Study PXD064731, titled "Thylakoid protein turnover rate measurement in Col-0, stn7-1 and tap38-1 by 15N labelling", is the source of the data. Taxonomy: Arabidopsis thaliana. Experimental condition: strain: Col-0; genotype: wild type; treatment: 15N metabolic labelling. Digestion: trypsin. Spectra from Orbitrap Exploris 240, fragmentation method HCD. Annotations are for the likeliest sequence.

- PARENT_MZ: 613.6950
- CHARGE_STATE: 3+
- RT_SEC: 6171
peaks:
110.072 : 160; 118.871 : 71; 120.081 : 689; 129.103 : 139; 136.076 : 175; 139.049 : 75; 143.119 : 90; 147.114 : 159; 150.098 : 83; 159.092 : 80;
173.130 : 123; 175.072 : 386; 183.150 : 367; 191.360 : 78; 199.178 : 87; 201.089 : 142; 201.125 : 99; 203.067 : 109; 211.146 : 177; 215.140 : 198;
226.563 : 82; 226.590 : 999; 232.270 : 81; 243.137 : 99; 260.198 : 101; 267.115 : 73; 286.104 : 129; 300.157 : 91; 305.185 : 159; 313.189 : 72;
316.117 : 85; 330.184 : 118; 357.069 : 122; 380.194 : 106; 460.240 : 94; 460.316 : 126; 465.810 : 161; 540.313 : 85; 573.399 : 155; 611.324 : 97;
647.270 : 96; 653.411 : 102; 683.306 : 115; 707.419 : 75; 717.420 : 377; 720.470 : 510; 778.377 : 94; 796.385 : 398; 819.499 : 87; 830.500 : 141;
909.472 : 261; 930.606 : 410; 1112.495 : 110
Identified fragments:
y1: 147.114
y2: 260.198
y4: 460.316
y5: 573.399
y6: 720.470
y8: 930.606
y8^2+: 465.810
b2: 203.067
b6: 683.306
b7: 796.385
b8: 909.472
y1-H2O: 129.103
b3-H2O: 286.104
b7-H2O: 778.377
a2: 175.072
internal LS-CO: 173.130
internal LP-CO: 183.150
internal LS: 201.125
internal LP: 211.146
internal TI: 215.140
internal IE: 243.137
internal IEH: 380.194
H immonium: 110.072
F immonium: 120.081
Assignment: DSTIEHLLPIFLSLLK 99%
Elemental formula: C87H143N19O24
Theoretical neutral mass: 1838.0553 Da
Explained intensity: 57%
Bond coverage: 9 of 15
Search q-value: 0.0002
Species: Arabidopsis thaliana
Observed mass: 1838.063 Da
Residues whose order the peaks leave open: D1-S2, T3-H6, P9-I10, S13-L14